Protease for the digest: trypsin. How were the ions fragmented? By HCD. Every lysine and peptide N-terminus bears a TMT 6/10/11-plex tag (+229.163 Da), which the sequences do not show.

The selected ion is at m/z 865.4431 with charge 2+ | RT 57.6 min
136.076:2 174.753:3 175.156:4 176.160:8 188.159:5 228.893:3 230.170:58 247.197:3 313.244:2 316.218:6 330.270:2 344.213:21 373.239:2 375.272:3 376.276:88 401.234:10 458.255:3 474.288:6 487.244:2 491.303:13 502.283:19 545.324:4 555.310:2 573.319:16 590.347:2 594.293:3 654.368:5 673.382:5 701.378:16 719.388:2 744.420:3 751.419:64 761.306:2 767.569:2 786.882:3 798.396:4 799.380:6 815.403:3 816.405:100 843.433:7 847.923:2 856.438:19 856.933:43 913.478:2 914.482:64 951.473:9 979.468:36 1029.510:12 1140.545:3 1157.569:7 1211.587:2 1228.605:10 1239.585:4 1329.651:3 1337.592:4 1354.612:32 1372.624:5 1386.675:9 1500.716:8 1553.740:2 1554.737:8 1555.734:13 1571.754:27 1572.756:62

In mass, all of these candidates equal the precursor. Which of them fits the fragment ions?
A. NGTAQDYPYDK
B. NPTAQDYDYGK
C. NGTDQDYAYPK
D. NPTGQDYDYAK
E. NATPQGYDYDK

A
Matches (b and y ions) = 19 for A, 5 for B, 8 for C, 4 for D and 7 for E.

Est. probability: 99%
Fragment annotation:
136.08,imm Y
230.17,cleaved tag
316.22,a(1)
344.21,b(1)
373.24,a(2)
376.28,y(1)
401.23,b(2)
474.29,a(3)
491.30,y(2)
502.28,b(3)
545.32,a(4)
555.31,b(4)-H2O
573.32,b(4)
654.37,y(3)
673.38,a(5)
701.38,b(5)
751.42,y(4)
798.40,b(6)-H2O
799.38,b(6)-NH3
816.41,b(6)
856.44,p-H2O 2+
856.93,p-NH3 2+
914.48,y(5)
951.47,a(7)
979.47,b(7)
1029.51,y(6)
1140.55,y(7)-NH3
1157.57,y(7)
1211.59,y(8)-NH3
1228.61,y(8)
1239.59,b(9)
1329.65,y(9)
1337.59,b(10)-NH3
1354.61,b(10)
1386.68,y(10)